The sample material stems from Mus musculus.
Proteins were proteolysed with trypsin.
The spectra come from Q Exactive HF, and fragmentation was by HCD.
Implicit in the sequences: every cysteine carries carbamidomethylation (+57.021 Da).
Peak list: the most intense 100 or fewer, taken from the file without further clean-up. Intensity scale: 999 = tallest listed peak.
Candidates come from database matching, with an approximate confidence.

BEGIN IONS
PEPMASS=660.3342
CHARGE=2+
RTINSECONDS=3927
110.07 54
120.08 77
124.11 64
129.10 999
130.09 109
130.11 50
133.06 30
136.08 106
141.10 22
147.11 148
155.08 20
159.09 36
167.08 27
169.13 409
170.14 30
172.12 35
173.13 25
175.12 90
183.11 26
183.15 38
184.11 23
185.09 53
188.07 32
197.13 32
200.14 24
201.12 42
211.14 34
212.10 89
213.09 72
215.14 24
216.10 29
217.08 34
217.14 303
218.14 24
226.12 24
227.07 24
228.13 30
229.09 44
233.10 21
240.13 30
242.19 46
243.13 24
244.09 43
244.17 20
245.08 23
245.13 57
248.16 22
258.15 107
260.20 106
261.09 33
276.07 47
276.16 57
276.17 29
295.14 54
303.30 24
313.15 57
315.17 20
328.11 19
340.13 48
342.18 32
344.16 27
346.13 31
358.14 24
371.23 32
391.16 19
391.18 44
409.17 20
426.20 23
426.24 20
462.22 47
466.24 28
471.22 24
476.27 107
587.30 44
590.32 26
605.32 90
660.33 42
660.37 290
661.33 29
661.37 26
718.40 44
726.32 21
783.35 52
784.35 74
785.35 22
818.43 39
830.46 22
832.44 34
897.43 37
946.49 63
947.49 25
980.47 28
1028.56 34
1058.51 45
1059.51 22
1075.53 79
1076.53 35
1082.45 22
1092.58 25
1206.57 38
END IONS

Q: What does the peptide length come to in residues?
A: Peptide length = 11 residues.

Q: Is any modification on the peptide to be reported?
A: No, nothing to report.

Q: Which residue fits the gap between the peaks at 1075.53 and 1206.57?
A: A residue mass of 131.04, that of methionine (M), matches the observed gap of 131.04.

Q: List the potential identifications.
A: IMENNLESELK, 0.99

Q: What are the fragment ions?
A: 147.11 (y1+); 260.20 (y2+); 476.27 (y4+); 605.32 (y5+); 718.40 (y6+); 832.44 (y7+); 946.49 (y8+); 1075.53 (y9+); 1206.57 (y10+); 245.13 (b2+); 129.10 (y1-H2O+); 130.09 (y1-NH3+); 242.19 (y2-H2O+); 371.23 (y3-H2O+); 587.30 (y5-H2O+); 1058.51 (y9-NH3+); 217.14 (a2+); 660.33 (precursor++); 328.11 (int ESE-H2O); 340.13 (int ENN-H2O); 342.18 (int NNL); 346.13 (int ESE); 358.14 (int ENN); 471.22 (int ENNL); 130.11 (y1-H2O+ M+1); 218.14 (a2+ M+1); 947.49 (y8+ M+1); 1059.51 (y9-NH3+ M+1); 1076.53 (y9+ M+1)

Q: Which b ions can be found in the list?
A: b2.

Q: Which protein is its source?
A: Dedicator of cytokinesis protein 7 (Dock7, Q8R1A4), residues 761 to 771.

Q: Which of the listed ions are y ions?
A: y1, y2, y4, y5, y6, y7, y8, y9 and y10.